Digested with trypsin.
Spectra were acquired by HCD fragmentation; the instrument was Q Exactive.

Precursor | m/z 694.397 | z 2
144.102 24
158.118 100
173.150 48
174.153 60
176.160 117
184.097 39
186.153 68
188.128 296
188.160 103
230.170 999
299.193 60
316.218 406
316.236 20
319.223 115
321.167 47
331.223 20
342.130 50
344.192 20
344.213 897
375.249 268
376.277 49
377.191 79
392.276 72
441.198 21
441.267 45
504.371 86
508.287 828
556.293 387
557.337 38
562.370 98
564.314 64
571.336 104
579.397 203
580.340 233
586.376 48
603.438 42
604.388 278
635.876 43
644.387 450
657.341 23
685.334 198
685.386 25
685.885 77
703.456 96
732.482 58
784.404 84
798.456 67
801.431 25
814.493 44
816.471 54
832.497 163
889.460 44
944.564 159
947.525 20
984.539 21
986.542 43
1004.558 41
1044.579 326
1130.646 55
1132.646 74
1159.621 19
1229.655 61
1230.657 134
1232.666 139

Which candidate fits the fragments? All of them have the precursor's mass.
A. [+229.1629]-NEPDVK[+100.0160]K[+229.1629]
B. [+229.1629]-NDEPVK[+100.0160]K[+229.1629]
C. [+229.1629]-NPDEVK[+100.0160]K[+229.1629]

C
Number of matched b and y ions: 7 for A, 7 for B and 11 for C.

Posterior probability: 0.90
Interpreted peaks: 230.170 is whole tag; 344.213 is b1; 316.218 is a1; 556.293 is b3; 1044.579 is y6; 604.388 is y2; 685.334 is b4; 832.497 is y4; 703.456 is y3; 784.404 is b5; 685.885 is p-NH3++; 342.130 is PDE internal; 376.277 is y1; 586.376 is y2-H2O; 441.267 is b2; 814.493 is y4-H2O; 685.386 is p-H2O++; 657.341 is a4; 441.198 is PDEV internal; 947.525 is y5